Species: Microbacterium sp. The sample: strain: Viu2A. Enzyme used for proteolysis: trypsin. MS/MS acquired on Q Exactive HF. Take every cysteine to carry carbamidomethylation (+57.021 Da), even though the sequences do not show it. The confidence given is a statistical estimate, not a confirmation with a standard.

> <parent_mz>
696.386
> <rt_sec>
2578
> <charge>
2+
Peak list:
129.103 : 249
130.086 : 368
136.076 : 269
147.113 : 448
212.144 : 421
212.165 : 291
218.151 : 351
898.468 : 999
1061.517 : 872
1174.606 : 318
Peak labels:
147.11 y1
218.15 y2
898.47 b9
1061.52 b10
1174.61 b11
129.10 y1-H2O
130.09 y1-NH3
136.08 imm(Y)
Call: VRGQIAASDYLAK
Conf.: high
Molecular formula: C61H102N18O19 | Calculated monoisotopic mass: 1390.7569 Da | Matched intensity: 84% | Cleavages seen: 4 of 12 | Precursor neutral mass: 1390.757 Da | Order taken from the database: V1-D9